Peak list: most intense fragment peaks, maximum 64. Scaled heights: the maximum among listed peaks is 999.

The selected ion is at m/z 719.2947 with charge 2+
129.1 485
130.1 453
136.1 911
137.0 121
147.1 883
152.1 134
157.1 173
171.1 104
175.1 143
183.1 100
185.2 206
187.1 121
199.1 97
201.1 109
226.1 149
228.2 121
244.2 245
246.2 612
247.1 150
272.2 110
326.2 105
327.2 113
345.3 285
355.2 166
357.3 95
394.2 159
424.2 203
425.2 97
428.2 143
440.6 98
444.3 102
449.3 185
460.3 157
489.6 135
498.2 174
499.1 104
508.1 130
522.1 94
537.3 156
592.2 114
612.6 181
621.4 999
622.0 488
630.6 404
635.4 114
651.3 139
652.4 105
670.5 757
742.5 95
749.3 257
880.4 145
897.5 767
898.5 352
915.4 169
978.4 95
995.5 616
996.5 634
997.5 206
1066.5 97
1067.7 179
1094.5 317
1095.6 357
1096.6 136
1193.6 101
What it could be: {"S(ph)RES(ph)LNMDVVK": "99%"}
Modifications: phosphorylation on S1 and phosphorylation on S4 | Chemical formula: C52H94N16O25P2S | Theoretical neutral mass: 1436.5772 Da | Mass error: -1.6 ppm | Explained intensity: 36% | Source protein: Kinesin light chain 1 (Klc1, O88447) | Position in protein: 520-530 | Organism: Mus musculus
Interpreted peaks: 147.1 is y1, 670.5 is precursor-H3PO4^2, 995.5 is b8-H3PO4, 246.2 is y2, 129.1 is y1-H2O, 1094.5 is b9-H3PO4, 345.3 is y3, 749.3 is b6-H3PO4, 498.2 is b8-H3PO4^2, 355.2 is b3-H3PO4, 460.3 is y4, 226.1 is b2-H3PO4, 880.4 is b7-H3PO4, 228.2 is y2-H2O, 592.2 is a4, 635.4 is b5-H3PO4, 327.2 is y3-H2O, 1193.6 is b10-H3PO4, 978.4 is b7, 522.1 is b4-H3PO4

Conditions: The sample was obtained from Mus musculus. Instrument: Orbitrap Fusion Lumos. Expect fragment mass errors of up to 0.5 m/z.